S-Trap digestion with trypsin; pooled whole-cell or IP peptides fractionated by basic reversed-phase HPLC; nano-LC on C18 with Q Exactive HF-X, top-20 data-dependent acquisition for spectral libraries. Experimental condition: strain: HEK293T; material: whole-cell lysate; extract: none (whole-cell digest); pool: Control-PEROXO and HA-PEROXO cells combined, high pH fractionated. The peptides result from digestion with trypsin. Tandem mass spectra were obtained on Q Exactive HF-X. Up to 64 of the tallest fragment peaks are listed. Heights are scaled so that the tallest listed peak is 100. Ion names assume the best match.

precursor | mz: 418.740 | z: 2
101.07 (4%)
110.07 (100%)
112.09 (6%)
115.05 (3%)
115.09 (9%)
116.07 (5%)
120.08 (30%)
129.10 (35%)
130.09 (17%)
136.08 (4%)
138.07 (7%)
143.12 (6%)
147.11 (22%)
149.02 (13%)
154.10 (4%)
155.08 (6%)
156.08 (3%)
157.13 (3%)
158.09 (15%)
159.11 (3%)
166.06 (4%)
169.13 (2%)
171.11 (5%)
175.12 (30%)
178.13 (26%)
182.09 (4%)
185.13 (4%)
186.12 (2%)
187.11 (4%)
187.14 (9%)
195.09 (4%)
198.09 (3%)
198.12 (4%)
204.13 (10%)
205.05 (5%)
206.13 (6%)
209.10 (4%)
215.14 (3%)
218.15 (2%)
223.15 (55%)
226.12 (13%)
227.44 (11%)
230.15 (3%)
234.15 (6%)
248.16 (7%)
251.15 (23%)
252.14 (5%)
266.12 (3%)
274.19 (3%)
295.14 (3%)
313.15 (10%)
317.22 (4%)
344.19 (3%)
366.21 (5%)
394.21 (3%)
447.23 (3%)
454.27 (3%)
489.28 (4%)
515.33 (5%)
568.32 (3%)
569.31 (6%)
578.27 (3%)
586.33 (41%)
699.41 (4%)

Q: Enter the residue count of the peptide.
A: 7 residues long.

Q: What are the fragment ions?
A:
175.12	y1 +R
274.19	y2 +V
489.28	y4 +QS
586.33	y5 +P
699.41	y6 +L
251.15	b2 +HL
158.09	y1-NH3
344.19	y3-NH3
568.32	y5-H2O
569.31	y5-NH3
223.15	a2
159.11	int(SV-CO)
187.11	int(SV)
198.12	int(PQ-CO)
226.12	int(PQ)
295.14	int(PQS-H2O)
313.15	int(PQS)
101.07	imm Q
110.07	imm H
112.09	imm R-NH3

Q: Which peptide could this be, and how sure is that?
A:
1) HLPQSVR: 99%

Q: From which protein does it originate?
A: Pre-mRNA-processing factor 6 (PRPF6, O94906), residues 368 to 374.

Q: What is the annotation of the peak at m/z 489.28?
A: It is y4 at m/z 489.28: the last 4 residues (QSVR), charge 1+.